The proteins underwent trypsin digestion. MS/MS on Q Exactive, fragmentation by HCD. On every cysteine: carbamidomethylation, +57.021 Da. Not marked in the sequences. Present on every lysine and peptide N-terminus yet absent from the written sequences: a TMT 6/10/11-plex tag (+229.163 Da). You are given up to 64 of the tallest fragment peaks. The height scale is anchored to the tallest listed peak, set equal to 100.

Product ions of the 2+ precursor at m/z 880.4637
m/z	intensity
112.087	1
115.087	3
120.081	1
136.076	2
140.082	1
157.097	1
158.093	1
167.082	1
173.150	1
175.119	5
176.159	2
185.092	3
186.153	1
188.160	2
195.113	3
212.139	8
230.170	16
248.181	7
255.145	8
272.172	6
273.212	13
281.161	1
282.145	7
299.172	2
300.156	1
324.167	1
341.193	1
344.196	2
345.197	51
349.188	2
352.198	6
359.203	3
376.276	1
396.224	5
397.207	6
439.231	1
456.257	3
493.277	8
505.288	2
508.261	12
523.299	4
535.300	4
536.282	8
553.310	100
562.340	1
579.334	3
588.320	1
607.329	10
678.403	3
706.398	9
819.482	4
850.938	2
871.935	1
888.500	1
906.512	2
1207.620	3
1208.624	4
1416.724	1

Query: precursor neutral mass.
1758.913 Da. Working: subtract the proton mass 1.00728 from the m/z, then multiply by 2.

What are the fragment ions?
175.119: y1, 272.172: y2, 359.203: y3, 456.257: y4, 553.310: y5, 345.197: b1, 508.261: b2, 607.329: b3, 706.398: b4, 819.482: b5, 906.512: b6, 1207.620: b8, 158.093: y1-17, 255.145: y2-17, 341.193: y3-18, 439.231: y4-17, 535.300: y5-18, 536.282: y5-17, 888.500: b6-18, 579.334: a3, 678.403: a4, 157.097: internal PS-28, 167.082: internal PS-18, 185.092: internal PS, 195.113: internal PP, 282.145: internal PPS, 112.087: Imm-R-17, 136.076: Imm-Y, 230.170: intact tag, 1208.624: b8+i

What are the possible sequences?
N(deam)YVVLSWDPPSPR (prob. 0.99)

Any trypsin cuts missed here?
Count: 0.